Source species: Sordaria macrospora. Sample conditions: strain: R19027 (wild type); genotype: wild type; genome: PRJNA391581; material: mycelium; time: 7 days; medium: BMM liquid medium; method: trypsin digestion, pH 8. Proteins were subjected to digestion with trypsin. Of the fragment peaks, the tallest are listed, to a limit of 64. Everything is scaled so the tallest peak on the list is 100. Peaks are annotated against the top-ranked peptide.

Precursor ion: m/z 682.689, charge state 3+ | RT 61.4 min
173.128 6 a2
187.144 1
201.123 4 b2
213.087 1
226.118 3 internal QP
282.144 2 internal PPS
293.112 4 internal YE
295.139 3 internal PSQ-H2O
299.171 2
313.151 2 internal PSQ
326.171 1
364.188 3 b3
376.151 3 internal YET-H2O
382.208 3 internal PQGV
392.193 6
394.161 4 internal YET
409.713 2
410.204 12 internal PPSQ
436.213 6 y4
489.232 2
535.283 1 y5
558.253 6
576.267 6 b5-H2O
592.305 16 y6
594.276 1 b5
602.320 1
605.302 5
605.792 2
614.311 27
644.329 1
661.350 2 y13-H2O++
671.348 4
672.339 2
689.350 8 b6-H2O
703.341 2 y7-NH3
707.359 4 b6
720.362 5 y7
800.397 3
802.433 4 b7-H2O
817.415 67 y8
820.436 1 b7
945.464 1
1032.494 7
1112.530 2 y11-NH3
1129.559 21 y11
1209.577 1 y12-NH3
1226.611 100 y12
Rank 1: SLYETLLPPSQPQGVSSSR (99%)
Mods: none
Share of listed intensity explained: 80%
Neutral mass: 2045.045 Da